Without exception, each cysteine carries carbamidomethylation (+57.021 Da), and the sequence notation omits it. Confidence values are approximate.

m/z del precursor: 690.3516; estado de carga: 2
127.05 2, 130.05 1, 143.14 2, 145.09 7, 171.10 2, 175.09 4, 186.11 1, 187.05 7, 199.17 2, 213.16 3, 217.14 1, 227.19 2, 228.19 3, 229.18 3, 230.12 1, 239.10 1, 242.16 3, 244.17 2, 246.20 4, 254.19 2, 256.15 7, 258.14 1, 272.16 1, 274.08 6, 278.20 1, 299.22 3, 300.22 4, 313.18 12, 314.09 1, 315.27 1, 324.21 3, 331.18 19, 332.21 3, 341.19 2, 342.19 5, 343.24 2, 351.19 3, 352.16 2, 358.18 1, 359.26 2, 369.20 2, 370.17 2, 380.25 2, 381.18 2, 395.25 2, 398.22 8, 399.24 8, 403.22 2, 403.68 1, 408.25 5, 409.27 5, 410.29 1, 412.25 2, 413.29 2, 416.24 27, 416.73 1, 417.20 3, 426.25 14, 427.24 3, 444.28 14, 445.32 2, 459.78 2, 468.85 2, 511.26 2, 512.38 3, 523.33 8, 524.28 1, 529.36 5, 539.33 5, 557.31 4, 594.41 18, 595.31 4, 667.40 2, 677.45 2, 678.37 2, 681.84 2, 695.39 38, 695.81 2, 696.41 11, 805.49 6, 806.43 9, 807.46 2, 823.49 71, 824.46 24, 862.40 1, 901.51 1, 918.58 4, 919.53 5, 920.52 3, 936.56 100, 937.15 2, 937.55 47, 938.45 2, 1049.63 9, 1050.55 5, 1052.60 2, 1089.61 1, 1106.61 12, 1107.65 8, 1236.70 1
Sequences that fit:
* GSEGIIQTANYAR - 99%
Mods: none; Elemental formula: C58H94N18O21; Precursor mass error: +3.3 ppm; Matched intensity: 70%; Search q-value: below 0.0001; From protein: CTP synthase (pyrG, A9A2A4); Position in protein: 361-373; Order taken from the database: G1-S2, Y11-A12
Fragment annotation:
* 175.09 = y1
* 409.27 = y3
* 523.33 = y4
* 594.41 = y5
* 695.39 = y6
* 823.49 = y7
* 412.25 = y7^2
* 936.56 = y8
* 1049.63 = y9
* 1106.61 = y10
* 145.09 = b2
* 274.08 = b3
* 331.18 = b4
* 444.28 = b5
* 557.31 = b6
* 228.19 = y2-H2O
* 678.37 = y6-NH3
* 805.49 = y7-H2O
* 806.43 = y7-NH3
* 918.58 = y8-H2O
* 919.53 = y8-NH3
* 127.05 = b2-H2O
* 256.15 = b3-H2O
* 313.18 = b4-H2O
* 426.25 = b5-H2O
* 539.33 = b6-H2O
* 416.24 = a5
* 529.36 = a6
* 410.29 = y3 iso1
* 445.32 = b5 iso1
* 524.28 = y4 iso1
* 595.31 = y5 iso1
* 807.46 = y7-NH3 iso1
* 824.46 = y7 iso1
* 920.52 = y8-NH3 iso1
* 1050.55 = y9 iso1
* 1107.65 = y10 iso1

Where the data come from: Source organism: Nitrosopumilus maritimus SCM1. Digested with trypsin. Run on Orbitrap Fusion. The fragment scans are low resolution (about ±0.5 m/z).